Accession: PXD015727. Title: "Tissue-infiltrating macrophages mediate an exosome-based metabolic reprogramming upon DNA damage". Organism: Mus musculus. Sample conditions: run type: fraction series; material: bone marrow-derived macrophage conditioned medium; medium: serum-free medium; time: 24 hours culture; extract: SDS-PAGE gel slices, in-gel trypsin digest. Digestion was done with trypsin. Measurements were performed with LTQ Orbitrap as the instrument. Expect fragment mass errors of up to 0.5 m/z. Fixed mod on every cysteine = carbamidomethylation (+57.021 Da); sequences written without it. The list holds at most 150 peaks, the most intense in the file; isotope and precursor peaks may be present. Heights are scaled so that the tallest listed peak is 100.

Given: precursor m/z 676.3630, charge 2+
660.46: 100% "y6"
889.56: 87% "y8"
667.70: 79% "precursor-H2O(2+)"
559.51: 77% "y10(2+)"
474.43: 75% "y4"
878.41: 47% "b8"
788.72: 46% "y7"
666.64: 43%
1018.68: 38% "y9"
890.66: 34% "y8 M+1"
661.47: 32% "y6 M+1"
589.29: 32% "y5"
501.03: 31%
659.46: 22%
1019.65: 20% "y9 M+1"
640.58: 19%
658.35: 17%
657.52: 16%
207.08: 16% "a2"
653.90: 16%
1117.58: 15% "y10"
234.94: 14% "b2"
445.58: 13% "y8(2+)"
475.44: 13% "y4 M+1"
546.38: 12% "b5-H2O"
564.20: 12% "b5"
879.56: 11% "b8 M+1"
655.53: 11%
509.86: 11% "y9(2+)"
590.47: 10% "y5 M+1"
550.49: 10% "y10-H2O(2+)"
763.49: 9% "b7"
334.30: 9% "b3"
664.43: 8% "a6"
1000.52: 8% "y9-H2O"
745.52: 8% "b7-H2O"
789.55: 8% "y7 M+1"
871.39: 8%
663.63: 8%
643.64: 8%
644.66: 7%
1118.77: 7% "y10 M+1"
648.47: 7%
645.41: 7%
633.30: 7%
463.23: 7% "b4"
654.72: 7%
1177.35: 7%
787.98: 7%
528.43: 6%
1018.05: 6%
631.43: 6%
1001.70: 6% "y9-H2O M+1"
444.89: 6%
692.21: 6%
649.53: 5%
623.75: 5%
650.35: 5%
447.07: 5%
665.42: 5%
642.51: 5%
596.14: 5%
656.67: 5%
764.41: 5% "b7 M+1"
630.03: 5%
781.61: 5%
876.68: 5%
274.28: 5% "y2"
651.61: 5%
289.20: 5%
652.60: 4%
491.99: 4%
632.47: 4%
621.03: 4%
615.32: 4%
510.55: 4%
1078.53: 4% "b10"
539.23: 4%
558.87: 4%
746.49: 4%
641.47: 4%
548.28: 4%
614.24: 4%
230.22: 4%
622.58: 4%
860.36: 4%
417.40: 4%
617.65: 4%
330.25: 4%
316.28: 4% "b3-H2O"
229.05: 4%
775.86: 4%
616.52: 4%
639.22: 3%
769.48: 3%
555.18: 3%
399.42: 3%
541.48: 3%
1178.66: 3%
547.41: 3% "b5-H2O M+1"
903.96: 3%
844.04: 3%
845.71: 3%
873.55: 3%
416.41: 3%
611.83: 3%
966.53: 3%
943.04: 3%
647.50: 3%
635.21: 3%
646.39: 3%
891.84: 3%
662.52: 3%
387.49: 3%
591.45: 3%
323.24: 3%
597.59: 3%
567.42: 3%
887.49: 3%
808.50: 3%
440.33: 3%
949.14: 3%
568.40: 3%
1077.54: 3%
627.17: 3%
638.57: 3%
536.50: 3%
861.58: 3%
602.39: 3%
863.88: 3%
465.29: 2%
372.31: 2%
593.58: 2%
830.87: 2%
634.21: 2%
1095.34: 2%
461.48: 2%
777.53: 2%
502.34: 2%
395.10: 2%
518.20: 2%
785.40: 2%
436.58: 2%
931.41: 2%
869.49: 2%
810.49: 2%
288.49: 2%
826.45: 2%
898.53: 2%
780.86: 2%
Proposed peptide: SFVETKADSIVR (0.99)
Theoretical neutral mass: 1350.7143 Da
Mass error: -2.1 ppm
Intensity explained: 61%
Protein: 1-phosphatidylinositol 4,5-bisphosphate phosphodiesterase gamma-2 (Plcg2, Q8CIH5)
Protein positions: 957-968
Taxon: Mus musculus
Observed mass: 1350.711 Da
Order taken from the database: S1-F2, S9-I10, V11-R12